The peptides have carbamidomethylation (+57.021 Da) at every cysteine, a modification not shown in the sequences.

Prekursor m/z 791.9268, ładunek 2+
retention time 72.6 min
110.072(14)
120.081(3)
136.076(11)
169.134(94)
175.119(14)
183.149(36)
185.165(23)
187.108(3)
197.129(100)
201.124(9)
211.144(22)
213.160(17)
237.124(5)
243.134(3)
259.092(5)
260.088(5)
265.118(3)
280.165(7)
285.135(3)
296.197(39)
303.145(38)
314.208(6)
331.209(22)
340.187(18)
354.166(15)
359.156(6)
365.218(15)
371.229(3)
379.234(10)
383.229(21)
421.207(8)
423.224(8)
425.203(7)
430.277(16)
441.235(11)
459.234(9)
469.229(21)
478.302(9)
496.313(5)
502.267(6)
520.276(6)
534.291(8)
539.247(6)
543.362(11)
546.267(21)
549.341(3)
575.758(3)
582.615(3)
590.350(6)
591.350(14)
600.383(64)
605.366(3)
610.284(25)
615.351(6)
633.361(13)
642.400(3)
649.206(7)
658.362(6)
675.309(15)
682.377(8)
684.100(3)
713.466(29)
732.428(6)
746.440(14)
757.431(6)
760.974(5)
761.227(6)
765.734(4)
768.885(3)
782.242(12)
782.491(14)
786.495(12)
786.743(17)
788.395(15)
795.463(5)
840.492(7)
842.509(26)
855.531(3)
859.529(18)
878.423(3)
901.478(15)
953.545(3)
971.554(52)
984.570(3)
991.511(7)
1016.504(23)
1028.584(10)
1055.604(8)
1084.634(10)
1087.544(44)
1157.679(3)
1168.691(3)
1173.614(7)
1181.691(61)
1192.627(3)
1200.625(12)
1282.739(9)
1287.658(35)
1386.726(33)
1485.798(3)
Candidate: PVVSLADLLESGVHF (99%)
Modifications: none | Formula: C73H115N17O22 | Monoisotopic mass: 1581.8403 Da | Matched intensity: 40% | Backbone bonds with an ion: 12 of 14 | Source protein: Small ribosomal subunit protein uS2 (rpsB, P74071) | Location: 2-16 | Organism: Synechocystis sp. | Stretches of unproven order: G12-V13, H14-F15
Ions assigned:
  110.072 Imm-H
  120.081 Imm-F
  169.134 a2
  197.129 b2
  285.135 y2-H2O
  296.197 b3
  303.145 y2
  365.218 b4-H2O
  371.229 internal VSLA
  383.229 b4
  459.234 y4
  478.302 b5-H2O
  496.313 b5
  546.267 y5
  549.341 b6-H2O
  675.309 y6
  682.377 b7
  788.395 y7
  795.463 b8
  901.478 y8
  1016.504 y9
  1087.544 y10
  1200.625 y11
  1287.658 y12
  1386.726 y13
  1485.798 y14

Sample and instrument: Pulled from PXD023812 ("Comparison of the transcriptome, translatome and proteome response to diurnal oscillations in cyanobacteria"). The sample analysed here came from Synechocystis sp. PCC 6803 substr. GT-I. Bead-beating lysis in 8 M urea/TEAB, DTT/CAA reduction-alkylation, Lys-C then trypsin digestion, C18 Sep-Pak cleanup; nanoLC on 50 cm C18 column, 90 min gradient, Q Exactive HF data-dependent Top 8 acquisition. Sample conditions: strain: PCC 6803 substrain GT-I; material: cells; medium: BG-11; setting: turbidostat photobioreactor, artificial day-night light regime, 7% CO2. The protease here was trypsin. Spectra were acquired by HCD fragmentation; the instrument was Q Exactive HF.